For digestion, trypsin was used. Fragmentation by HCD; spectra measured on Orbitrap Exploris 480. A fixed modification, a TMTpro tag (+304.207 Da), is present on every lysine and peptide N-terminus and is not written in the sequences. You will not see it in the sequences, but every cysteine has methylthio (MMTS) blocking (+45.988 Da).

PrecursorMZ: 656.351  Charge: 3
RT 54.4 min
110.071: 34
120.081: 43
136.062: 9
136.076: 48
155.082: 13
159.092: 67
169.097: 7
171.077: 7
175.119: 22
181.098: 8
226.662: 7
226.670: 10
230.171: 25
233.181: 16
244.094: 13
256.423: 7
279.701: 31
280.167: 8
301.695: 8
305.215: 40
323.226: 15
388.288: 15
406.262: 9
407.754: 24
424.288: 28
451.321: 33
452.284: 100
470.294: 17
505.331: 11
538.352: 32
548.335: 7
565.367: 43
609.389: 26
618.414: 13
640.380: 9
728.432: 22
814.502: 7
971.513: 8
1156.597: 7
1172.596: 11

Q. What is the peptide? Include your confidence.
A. {"FLYQDSNWASK": "99%"}

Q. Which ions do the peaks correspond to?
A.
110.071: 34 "?"
120.081: 43 "imm F"
136.062: 9 "?"
136.076: 48 "imm Y"
155.082: 13 "?"
159.092: 67 "imm W"
169.097: 7 "?"
171.077: 7 "?"
175.119: 22 "?"
181.098: 8 "?"
226.662: 7 "?"
226.670: 10 "?"
230.171: 25 "?"
233.181: 16 "?"
244.094: 13 "int QD"
256.423: 7 "?"
279.701: 31 "?"
280.167: 8 "?"
301.695: 8 "?"
305.215: 40 "cleaved tag"
323.226: 15 "?"
388.288: 15 "?"
406.262: 9 "?"
407.754: 24 "?"
424.288: 28 "a1"
451.321: 33 "y1"
452.284: 100 "b1"
470.294: 17 "?"
505.331: 11 "?"
538.352: 32 "y2"
548.335: 7 "?"
565.367: 43 "b2"
609.389: 26 "y3"
618.414: 13 "?"
640.380: 9 "?"
728.432: 22 "b3"
814.502: 7 "?"
971.513: 8 "b5"
1156.597: 7 "?"
1172.596: 11 "b7"

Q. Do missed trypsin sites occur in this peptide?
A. There are none.

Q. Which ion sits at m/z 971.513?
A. The peak at m/z 971.513 belongs to b5, i.e. the first 5 residues (FLYQD), charge 1+.

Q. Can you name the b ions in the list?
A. b1, b2, b3, b5 and b7.

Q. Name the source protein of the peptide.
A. Transferrin receptor protein 1 (TFRC, P02786), residues 521 to 531.